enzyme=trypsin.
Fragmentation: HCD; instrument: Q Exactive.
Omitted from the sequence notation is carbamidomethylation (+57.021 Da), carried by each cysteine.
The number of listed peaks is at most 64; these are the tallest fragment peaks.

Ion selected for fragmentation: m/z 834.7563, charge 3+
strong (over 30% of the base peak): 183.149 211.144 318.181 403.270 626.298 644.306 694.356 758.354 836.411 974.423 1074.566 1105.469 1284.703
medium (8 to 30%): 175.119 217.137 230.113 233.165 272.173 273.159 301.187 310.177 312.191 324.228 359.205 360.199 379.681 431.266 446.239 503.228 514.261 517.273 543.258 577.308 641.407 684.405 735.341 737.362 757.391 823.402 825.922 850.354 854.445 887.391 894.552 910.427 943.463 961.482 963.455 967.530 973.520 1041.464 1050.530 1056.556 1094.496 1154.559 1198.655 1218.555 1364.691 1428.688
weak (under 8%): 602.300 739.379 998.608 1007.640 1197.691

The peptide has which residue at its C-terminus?
Lysine (K)

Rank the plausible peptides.
IGFIPITCATPIIMSEPM[Oxidation]GFYK [confident]

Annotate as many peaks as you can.
int. IP-CO 183.149
int. IP 211.144
y(2)+ 310.177
int. PIT 312.191
b(3)+ 318.181
int. IPI 324.228
y(6)++ 379.681
a(4)+ 403.270
b(4)+ 431.266
y(4)+ 514.261
int. PITCA 543.258
b(6)+ 641.407
int. PITCAT 644.306
y(6)-CH4SO+ 694.356
y(6)+ 758.354
y(7)-CH4SO+ 823.402
y(7)+ 887.391
y(8)-CH4SO+ 910.427
b(9)+ 973.520
y(8)+ 974.423
y(9)-CH4SO+ 1041.464
b(10)-H2O+ 1056.556
b(10)+ 1074.566
y(9)+ 1105.469
y(10)-CH4SO+ 1154.559
y(10)+ 1218.555
b(12)+ 1284.703
y(12)-CH4SO+ 1364.691
y(12)+ 1428.688

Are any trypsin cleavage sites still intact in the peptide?
There are none.

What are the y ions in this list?
y2, y4, y6, y7, y8, y9, y10 and y12.

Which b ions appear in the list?
b3, b4, b6, b9, b10 and b12.